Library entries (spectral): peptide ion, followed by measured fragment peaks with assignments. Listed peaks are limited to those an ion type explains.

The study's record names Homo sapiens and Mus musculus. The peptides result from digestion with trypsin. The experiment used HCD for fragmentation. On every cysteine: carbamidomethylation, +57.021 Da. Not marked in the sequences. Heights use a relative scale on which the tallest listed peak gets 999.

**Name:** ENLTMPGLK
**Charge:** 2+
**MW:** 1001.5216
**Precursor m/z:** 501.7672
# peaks
129.102, 356 y1-18
130.086, 165 y1-17
147.113, 298 y1
226.082, 260 b2-18
244.092, 249 b2
260.197, 71 y2
268.166, 96 internal PGL
317.217, 82 y3
339.167, 72 b3-18
414.271, 999 y4
440.211, 105 b4-18
545.311, 383 y5
646.359, 494 y6
759.443, 220 y7
Probability correct: 0.99

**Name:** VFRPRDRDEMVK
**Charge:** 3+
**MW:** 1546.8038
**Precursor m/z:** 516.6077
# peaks
120.081, 22 immonium F
129.102, 201 y1-18
130.086, 228 y1-17
147.113, 254 y1
246.181, 48 y2
272.138, 23 internal RD
377.223, 28 y3
386.217, 70 b6^2+
464.270, 62 b7^2+
483.584, 29 y11^3+
488.256, 22 y4-18
506.265, 89 y4
510.605, 701 precursor-18^3+
510.936, 999 precursor-17^3+
512.776, 40 b8-18^2+
513.271, 58 b8-17^2+
521.782, 56 b8^2+
577.788, 118 b9-17^2+
586.302, 44 b9^2+
642.818, 63 b10-18^2+
643.306, 176 b10-17^2+
651.824, 135 b10^2+
692.350, 25 b11-18^2+
692.846, 138 b11-17^2+
701.359, 129 b11^2+
716.362, 57 y11-17^2+
771.433, 31 b6
777.395, 36 y6
Probability correct: 0.99